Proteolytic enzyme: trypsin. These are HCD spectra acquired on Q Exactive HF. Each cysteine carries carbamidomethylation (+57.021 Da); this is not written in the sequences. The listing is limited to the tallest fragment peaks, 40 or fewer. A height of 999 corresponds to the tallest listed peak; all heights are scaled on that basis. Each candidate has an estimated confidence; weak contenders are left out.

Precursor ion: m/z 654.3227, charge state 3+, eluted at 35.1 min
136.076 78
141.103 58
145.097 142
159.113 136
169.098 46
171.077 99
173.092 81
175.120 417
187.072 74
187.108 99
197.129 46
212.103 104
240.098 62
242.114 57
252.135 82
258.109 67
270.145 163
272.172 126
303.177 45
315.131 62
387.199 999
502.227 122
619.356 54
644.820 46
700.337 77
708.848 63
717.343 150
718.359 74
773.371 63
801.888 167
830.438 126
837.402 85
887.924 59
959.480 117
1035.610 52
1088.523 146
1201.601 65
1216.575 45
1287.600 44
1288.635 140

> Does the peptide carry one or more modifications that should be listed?
The answer is no.

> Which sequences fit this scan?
{"VSTAGEQSLEELSKDPDR": 0.99}

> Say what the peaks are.
145.097 -> TA-CO internal | 159.113 -> a2+ | 169.098 -> b2-H2O+ | 173.092 -> TA internal | 175.120 -> y1+ | 187.072 -> GE internal | 187.108 -> b2+ | 240.098 -> EQ-H2O internal | 258.109 -> EQ internal | 270.145 -> b3-H2O+ | 315.131 -> GEQ internal | 387.199 -> y3+ | 502.227 -> y4+ | 644.820 -> y11++ | 700.337 -> y6-NH3+ | 708.848 -> y12++ | 717.343 -> y6+ | 773.371 -> y13++ | 801.888 -> y14++ | 830.438 -> y7+ | 837.402 -> y15++ | 887.924 -> y16++ | 959.480 -> y8+ | 1088.523 -> y9+ | 1201.601 -> y10+ | 1288.635 -> y11+